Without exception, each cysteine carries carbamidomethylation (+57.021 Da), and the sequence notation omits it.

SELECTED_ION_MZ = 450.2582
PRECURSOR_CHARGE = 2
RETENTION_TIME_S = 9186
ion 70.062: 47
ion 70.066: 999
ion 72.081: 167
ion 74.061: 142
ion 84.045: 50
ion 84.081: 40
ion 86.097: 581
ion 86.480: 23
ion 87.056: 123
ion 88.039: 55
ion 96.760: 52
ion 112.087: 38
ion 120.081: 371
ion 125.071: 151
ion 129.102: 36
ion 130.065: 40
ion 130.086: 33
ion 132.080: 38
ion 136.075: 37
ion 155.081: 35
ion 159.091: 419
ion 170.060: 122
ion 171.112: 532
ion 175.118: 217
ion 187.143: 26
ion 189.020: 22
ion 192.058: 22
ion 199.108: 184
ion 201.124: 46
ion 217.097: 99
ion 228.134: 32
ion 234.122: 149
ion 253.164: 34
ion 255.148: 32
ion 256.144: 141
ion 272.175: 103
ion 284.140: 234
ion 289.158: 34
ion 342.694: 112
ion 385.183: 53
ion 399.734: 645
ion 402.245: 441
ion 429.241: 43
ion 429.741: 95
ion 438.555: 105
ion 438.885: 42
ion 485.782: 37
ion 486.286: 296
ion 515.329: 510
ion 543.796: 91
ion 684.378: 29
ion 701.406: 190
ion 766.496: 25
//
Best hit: TPWILNR
Probability correct: 99%
Error: -0.7 ppm
Explained intensity: 69%
Cleavages seen: 6 of 6
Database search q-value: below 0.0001
Order taken from the database: none
Peaks accounted for: 70.066 [imm. P] | 74.061 [a1] | 86.097 [imm. L/I] | 87.056 [imm. N] | 112.087 [imm. R-17] | 159.091 [imm. W] | 171.112 [a2] | 175.118 [y1] | 199.108 [b2] | 228.134 [LN internal] | 256.144 [PW-28 internal] | 284.140 [PW internal] | 289.158 [y2] | 342.694 [y5-17^2+] | 385.183 [b3] | 399.734 [y6^2+] | 402.245 [y3] | 515.329 [y4] | 684.378 [y5-17] | 701.406 [y5]

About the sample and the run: The analysed material came from Trichoplax sp. H2. Sample conditions: material: whole animals. Peptides were generated by digestion with trypsin. Acquired on Q Exactive with HCD.